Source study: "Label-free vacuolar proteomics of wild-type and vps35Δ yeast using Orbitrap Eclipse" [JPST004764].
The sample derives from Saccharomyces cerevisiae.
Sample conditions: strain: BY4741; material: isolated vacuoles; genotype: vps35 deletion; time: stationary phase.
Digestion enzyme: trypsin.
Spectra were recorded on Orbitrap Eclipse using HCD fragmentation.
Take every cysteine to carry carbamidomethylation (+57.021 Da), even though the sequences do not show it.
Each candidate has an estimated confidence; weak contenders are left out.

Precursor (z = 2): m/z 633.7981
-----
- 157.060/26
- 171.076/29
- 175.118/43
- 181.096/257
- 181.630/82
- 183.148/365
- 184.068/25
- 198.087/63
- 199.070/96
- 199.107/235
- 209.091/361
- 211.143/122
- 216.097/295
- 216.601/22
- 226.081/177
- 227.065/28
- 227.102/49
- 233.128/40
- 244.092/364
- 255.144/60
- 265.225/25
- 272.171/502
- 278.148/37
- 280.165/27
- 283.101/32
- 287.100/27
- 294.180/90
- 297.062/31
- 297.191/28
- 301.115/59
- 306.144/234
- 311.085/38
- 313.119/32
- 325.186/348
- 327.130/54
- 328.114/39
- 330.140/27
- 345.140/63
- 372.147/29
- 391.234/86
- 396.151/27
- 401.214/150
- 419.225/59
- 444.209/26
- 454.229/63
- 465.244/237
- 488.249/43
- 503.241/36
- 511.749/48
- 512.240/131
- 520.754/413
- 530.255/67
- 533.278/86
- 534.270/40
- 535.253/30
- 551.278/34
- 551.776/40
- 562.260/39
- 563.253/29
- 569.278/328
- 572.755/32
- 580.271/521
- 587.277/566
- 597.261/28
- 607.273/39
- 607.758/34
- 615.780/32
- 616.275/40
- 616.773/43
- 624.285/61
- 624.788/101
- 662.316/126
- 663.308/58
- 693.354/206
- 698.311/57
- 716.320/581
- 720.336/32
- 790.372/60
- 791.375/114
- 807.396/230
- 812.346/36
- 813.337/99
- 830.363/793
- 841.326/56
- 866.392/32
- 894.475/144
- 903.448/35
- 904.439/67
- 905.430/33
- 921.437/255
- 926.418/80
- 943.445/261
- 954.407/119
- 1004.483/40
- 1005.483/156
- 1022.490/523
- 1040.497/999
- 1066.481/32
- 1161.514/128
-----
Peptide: EPPLNEGEEPR, probability 99%
Formula: C53H83N15O21 | Error: -5.6 ppm | Intensity explained: 66% | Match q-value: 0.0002 | Precursor neutral mass: 1265.582 Da
What each peak is:
1040.497	y9
830.363	y7
716.320	y6
587.277	y5
1022.490	y9-H2O
272.171	y2
520.754	y9^2+
183.148	int. PL-CO
244.092	int. NE
209.091	b2-H2O
325.186	int. PLN
569.278	y10^2+
216.097	int. NE-CO
943.445	y8
199.107	a2
306.144	b3-H2O
226.081	int. NE-H2O
401.214	y3
512.240	y4-H2O
662.316	b6-H2O
211.143	int. PL
624.788	precursor-H2O^2+
813.337	y7-NH3
926.418	y8-NH3
530.255	y4
454.229	int. PLNE
255.144	y2-NH3
301.115	int. NEG
419.225	b4-H2O
698.311	y6-H2O
227.102	b2
511.749	y9-H2O^2+
175.118	y1
812.346	y7-H2O
551.278	b5
283.101	int. NEG-H2O
866.392	b8